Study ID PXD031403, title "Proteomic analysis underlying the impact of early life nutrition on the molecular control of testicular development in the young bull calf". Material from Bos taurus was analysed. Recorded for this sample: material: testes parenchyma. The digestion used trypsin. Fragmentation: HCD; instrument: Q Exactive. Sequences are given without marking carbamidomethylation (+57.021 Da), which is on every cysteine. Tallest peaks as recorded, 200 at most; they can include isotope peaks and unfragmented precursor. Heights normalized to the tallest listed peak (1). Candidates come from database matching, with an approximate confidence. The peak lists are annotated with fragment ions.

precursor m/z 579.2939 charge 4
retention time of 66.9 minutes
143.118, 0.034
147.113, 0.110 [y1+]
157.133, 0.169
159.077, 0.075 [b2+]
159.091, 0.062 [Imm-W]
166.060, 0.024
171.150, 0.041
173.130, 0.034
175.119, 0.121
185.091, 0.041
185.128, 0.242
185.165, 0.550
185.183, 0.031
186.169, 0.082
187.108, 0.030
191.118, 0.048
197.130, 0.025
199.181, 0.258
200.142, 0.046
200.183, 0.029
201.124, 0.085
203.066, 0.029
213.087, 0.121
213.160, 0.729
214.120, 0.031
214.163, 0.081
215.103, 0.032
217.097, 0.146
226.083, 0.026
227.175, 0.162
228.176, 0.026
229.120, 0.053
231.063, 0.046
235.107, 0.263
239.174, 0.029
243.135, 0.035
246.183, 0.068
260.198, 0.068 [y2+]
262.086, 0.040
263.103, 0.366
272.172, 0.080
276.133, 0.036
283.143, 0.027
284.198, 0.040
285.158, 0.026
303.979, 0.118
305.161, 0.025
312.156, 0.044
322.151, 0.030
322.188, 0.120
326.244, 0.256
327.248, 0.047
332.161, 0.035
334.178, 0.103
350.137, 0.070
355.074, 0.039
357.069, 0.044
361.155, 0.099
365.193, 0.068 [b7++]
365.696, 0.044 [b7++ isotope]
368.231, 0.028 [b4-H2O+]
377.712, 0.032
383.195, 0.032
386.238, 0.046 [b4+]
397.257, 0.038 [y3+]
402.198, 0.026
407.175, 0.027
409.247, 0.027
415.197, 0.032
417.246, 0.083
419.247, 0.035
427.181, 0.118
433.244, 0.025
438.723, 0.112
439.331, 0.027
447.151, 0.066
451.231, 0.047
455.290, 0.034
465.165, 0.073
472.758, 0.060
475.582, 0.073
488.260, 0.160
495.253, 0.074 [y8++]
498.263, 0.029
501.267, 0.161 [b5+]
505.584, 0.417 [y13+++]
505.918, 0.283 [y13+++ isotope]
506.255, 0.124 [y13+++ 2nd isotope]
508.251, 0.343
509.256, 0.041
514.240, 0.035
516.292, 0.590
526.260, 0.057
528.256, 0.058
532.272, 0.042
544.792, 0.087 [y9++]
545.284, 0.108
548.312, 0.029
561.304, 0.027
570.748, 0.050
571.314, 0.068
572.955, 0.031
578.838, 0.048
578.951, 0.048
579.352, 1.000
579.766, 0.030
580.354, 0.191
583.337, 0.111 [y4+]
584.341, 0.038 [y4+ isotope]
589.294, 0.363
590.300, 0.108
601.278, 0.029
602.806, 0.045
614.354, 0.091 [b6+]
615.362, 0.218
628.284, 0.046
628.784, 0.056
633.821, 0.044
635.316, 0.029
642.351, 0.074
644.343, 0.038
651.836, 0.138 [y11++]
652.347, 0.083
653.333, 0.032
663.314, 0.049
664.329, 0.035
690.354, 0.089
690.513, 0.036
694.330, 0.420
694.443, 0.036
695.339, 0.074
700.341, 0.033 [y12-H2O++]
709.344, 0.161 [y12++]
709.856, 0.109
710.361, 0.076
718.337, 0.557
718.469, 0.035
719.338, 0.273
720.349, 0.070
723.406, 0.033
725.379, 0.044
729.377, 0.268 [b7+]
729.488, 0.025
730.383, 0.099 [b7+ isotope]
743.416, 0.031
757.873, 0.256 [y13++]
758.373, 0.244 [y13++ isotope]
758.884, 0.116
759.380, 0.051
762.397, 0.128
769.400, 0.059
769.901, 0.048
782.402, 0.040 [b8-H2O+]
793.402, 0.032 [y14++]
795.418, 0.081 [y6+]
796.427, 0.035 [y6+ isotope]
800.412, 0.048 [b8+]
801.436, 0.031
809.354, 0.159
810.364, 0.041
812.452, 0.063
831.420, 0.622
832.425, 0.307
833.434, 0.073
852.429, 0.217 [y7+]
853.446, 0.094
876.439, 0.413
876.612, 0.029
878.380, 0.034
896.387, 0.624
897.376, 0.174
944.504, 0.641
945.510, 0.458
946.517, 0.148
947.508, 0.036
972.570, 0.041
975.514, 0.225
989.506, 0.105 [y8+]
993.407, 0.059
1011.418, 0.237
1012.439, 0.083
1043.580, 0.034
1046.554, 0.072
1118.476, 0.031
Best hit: SAKVDIDAPDVDVHGPDWHLK (prob. 0.99)
Mods: none | Chemical formula: C103H156N28O33 | Monoisotopic mass: 2313.1390 Da | Error: +3.3 ppm | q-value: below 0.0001 | Taxon: Bos taurus
Likely also present: FDSDWGEFR, 2+, precursor 579.75. Ions: y1+ 175.119, b2+ 263.103, y2+ 322.188, b3+ 350.137, y3+ 451.231, b4+ 465.165, y4+ 508.251, y5+ 694.330, y6+ 809.354, y7+ 896.387, y8+ 1011.418